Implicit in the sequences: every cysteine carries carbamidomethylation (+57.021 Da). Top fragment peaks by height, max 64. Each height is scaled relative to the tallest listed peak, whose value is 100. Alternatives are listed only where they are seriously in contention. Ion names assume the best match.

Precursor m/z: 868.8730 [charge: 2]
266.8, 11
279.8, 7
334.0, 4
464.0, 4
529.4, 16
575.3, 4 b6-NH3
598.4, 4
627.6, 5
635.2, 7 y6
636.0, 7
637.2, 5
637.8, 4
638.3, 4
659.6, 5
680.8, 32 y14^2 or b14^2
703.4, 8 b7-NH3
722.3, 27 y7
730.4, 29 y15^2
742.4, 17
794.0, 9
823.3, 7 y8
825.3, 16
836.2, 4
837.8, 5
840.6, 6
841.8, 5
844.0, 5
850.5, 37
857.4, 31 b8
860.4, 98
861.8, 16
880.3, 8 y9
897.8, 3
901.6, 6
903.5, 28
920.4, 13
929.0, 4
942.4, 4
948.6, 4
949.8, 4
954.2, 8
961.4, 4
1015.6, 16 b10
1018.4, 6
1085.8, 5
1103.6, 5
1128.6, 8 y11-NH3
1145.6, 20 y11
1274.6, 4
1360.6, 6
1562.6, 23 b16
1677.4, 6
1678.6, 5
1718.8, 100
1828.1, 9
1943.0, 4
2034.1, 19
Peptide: YNVSGAQHGTSGNSSDR, probability 0.99
Mods: none
Calculated monoisotopic mass: 1735.7510 Da
Error: -11.3 ppm
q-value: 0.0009
Protein: Ketose-bisphosphate aldolase family protein (dnm_063300, A0A975GQU4)

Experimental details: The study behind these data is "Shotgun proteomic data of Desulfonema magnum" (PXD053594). The sample is from Desulfonema magnum str. Montpellier. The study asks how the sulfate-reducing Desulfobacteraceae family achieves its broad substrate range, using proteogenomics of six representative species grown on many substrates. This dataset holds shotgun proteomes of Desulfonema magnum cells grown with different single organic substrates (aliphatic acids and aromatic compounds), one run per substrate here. Conditions of this sample: material: cells; medium: 4-hydroxybenzoate; extract: whole-cell lysate, in-solution tryptic digest (shotgun). The digesting enzyme was trypsin. Measurements were performed with Bruker Daltonics amaZon series as the instrument. Fragment m/z values are accurate only to about 0.5.